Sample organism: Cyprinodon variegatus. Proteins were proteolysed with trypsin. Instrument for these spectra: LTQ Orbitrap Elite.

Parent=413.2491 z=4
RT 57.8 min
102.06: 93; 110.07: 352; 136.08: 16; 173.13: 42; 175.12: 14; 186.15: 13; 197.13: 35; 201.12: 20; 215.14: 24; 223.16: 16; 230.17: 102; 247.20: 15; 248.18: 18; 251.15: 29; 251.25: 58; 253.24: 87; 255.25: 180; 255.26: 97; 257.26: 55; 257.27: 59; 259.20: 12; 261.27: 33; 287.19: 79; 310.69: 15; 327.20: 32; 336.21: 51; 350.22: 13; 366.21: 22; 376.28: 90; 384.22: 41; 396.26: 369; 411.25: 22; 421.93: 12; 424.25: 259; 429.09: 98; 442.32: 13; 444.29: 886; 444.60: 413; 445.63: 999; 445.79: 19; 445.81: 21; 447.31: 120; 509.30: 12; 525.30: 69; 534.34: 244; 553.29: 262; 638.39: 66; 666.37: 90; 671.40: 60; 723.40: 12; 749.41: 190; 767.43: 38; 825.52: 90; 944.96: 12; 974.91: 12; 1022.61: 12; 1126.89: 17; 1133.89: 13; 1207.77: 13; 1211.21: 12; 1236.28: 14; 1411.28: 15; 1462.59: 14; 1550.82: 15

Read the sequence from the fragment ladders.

From precursor m/z 413.2491 and charge 4+, the neutral mass comes to 1648.967 Da.

The y ladder begins at 19.018 (water plus a proton) and is read from the C-terminus:
y1 376.28: +357.26 = K(+229.16)
y2 447.31: +71.03 = A
y3 534.34: +87.03 = S
y4 671.40: +137.06 = H
How far from the last y ion to MH+? 978.57 = a gap (residues unknown)

b-ion series, N-terminus onward, starting at 1.007 (a proton):
b1 287.19: +286.18 = G with the terminal +229.16
b2 424.25: +137.06 = H
b3 553.29: +129.04 = E
b4 666.37: +113.08 = L/I
b5 767.43: +101.06 = T

Given the precursor mass, the b ion at 767.43 and the y ion at 671.40 break bonds that are 212.15 apart: a gap, perhaps L/I + V

From these steps alone: (tmt)-GHELT<212.15>HSAK(tmt). L stands for leucine or isoleucine, which have the same mass.

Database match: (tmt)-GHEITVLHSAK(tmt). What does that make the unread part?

The gap of 212.15 is VL, calculated 212.152.
Peptide mass: 1648.967 Da (calculated).

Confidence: 0.99
Fragment assignments:
* 396.26 = a2
* 110.07 = immonium H
* 553.29 = b3
* 424.25 = b2
* 534.34 = y3
* 749.41 = b5-18
* 447.31 = y2
* 230.17 = cleaved tag
* 102.06 = immonium E
* 376.28 = y1
* 666.37 = b4
* 287.19 = b1
* 525.30 = a3
* 671.40 = y4
* 336.21 = y4^2+
* 384.22 = b5^2+
* 767.43 = b5
* 327.20 = y4-18^2+
* 350.22 = internal-VLH
* 259.20 = a1